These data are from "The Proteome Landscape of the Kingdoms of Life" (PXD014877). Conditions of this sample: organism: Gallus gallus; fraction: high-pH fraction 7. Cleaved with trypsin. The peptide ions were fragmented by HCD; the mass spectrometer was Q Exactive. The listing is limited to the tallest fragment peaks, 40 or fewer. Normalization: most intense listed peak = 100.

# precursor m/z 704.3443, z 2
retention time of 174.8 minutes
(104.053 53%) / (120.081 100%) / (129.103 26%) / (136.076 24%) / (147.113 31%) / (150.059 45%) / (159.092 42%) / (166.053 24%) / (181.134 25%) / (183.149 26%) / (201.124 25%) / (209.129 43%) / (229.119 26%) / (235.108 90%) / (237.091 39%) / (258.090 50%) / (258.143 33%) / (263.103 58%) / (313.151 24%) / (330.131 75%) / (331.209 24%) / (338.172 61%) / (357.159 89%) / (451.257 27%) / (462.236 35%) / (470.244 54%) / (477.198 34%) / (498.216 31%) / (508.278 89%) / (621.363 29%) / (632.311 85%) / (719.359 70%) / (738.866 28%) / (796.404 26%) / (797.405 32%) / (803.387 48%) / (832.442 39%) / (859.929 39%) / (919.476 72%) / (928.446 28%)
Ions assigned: 120.08 is imm F | 258.14 is y3-H2O | 330.13 is b3 | 477.20 is b4 | 632.31 is y6
Possible identities:
  DDVFLSVPC[Carbamidomethyl]VLGS (toss-up, 60%)